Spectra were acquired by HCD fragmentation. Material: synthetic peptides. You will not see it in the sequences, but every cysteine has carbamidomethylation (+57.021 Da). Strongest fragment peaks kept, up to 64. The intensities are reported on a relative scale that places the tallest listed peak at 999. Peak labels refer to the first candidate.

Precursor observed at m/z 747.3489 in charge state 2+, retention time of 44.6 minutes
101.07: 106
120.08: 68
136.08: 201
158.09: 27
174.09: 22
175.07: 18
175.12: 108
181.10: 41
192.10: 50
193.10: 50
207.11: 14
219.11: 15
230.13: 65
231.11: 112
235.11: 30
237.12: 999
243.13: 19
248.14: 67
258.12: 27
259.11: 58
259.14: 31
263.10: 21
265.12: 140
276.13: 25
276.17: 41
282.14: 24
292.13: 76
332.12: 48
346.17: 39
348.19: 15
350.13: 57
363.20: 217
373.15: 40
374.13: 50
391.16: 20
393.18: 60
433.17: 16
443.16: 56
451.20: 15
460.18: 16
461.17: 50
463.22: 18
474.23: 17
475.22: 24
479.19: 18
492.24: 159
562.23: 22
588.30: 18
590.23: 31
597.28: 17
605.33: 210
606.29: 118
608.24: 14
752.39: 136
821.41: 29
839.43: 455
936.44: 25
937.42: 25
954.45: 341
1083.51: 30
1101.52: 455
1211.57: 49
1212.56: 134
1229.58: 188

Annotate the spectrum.
ion	m/z
y1 +R	175.12
y2 +T	276.17
y3 +S	363.20
y4 +E	492.24
y5 +L	605.33
y6 +F	752.39
y7 +S	839.43
y8 +D	954.45
y9 +F	1101.52
y10 +Q	1229.58
b2 +TY	265.12
b3 +Q	393.18
y1-NH3	158.09
y2-NH3	259.14
y3-NH3	346.17
y4-H2O	474.23
y4-NH3	475.22
y5-NH3	588.30
y7-H2O	821.41
y8-H2O	936.44
y8-NH3	937.42
y9-H2O	1083.51
y10-H2O	1211.57
y10-NH3	1212.56
y10-H2O++	606.29
a2	237.12
internal SF-CO	207.11
internal SF	235.11
internal LE	243.13
internal QF-CO	248.14
internal FD	263.10
internal QF	276.13
internal YQ	292.13
internal FDS-H2O	332.12
internal SFL	348.19
internal FDS	350.13
internal QFD	391.16
internal DSFL	463.22
imm. Q	101.07
imm. F	120.08
imm. Y	136.08

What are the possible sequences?
TYQFDSFLESTR (0.99)

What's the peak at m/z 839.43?
Peak m/z 839.43 -> y7: the last 7 residues (SFLESTR), charge 1+.